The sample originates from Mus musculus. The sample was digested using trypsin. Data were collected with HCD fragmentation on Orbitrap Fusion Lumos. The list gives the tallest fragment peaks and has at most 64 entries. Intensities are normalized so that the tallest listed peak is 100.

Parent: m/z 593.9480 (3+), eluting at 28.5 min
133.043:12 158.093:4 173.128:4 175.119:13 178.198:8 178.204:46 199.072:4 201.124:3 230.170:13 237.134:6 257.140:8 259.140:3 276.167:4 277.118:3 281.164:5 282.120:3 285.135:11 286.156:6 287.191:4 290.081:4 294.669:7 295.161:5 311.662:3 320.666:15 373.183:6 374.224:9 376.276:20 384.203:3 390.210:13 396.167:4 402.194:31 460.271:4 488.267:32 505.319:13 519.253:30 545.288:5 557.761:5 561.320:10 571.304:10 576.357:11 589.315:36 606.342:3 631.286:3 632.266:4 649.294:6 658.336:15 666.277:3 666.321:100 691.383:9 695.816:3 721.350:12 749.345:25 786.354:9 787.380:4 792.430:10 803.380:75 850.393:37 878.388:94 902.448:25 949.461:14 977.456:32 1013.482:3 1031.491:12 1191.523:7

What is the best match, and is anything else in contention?
* [TMT6plex]-GSNTC[Carbamidomethyl]EVHFENTR [confident, 99%]

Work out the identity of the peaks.
imm C(cam) = 133.043, y1-NH3 = 158.093, y1 = 175.119, tag ion = 230.170, internal VH = 237.134, internal HF-CO = 257.140, y2-NH3 = 259.140, y2 = 276.167, internal FE = 277.118, internal HF = 285.135, b1 = 287.191, internal C[Carbamidomethyl]E = 290.081, y3-NH3 = 373.183, b2 = 374.224, internal VHF = 384.203, y3 = 390.210, y6^2 = 402.194, a3 = 460.271, b3 = 488.267, y4 = 519.253, b8^2 = 557.761, a4 = 561.320, b4-H2O = 571.304, b4 = 589.315, y5-NH3 = 649.294, y5 = 666.321, b10^2 = 695.816, a5 = 721.350, b5 = 749.345, y6-NH3 = 786.354, y6 = 803.380, a6 = 850.393, b6 = 878.388, y7 = 902.448, a7 = 949.461, b7 = 977.456, y8-H2O = 1013.482, y8 = 1031.491, y9 = 1191.523